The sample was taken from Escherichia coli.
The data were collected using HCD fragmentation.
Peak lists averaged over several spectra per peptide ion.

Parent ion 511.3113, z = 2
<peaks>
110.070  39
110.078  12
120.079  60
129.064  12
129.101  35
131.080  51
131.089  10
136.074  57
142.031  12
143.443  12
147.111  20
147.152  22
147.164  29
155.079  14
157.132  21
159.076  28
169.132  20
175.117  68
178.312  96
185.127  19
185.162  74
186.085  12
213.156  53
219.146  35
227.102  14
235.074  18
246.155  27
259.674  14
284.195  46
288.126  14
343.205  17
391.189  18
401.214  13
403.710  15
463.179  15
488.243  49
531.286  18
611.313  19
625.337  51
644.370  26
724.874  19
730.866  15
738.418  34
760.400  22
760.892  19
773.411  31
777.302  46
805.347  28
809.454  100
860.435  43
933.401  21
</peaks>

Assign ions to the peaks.
y1+ +R = 175.117, y2+ +A = 246.155, y3+ +P = 343.205, y6+ +NPA = 625.337, y7+ +L = 738.418, y8+ +A = 809.454, b2+ +IV = 213.156, b3+ +A = 284.195, a2+ = 185.162

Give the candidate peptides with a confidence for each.
IVALNPAPAR
Assignment confidence: secure

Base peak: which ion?
Ion y8+ is the peak at m/z 809.454: the last 8 residues (ALNPAPAR), charge 1+.

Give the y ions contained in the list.
y1, y2, y3, y6, y7 and y8.